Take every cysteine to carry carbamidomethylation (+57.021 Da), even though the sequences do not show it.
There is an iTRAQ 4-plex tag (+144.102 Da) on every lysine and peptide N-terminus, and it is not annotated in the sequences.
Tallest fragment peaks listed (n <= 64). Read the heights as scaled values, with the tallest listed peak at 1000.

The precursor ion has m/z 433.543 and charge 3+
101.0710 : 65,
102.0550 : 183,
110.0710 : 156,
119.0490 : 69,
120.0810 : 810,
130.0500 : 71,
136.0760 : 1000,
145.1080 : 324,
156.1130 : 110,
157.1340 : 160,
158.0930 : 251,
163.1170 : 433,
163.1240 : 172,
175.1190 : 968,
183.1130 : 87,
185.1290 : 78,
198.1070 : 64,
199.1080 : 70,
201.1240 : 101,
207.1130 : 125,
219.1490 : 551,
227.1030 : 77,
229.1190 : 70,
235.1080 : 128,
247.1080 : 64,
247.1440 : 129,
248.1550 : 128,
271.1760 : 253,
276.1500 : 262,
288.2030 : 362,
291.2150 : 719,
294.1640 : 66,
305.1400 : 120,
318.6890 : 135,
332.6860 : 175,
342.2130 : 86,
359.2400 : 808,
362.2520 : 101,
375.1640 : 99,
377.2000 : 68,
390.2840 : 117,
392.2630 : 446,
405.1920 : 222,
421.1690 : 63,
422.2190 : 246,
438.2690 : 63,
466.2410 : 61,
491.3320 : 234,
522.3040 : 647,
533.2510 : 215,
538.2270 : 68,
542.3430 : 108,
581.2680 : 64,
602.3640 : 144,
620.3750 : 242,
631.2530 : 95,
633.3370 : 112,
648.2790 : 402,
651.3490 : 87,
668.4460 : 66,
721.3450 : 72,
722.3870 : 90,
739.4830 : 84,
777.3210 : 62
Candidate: MEQDEYALR, 0.99
Modified residues: only the fixed ones
Elemental formula: C52[13C]3H87N14[15N]O19S
Calculated mass: 1297.6094 Da
Bond coverage: 8 of 8
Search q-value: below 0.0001
Taxon: Mus musculus
Annotated peaks:
136.08	imm. Y
175.12	y1
359.24	y3
522.30	y4
648.28	b4
288.20	y2
145.11	cleaved tag
276.15	b1
271.18	y2-NH3
158.09	y1-NH3
405.19	b2
533.25	b3
102.06	imm. E
157.13	AL-CO internal
235.11	YA internal
248.16	a1
207.11	YA-CO internal
633.34	y5-H2O
631.25	b4-NH3
651.35	y5
342.21	y3-NH3
185.13	AL internal
377.20	a2
101.07	imm. Q
777.32	b5

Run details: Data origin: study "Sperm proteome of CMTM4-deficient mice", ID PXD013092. The sample material stems from Mus musculus. Experimental condition: material: sperm; itraq mix: Cmtm4 knockout and wild type. The proteins had been digested by trypsin. Source instrument: Q Exactive.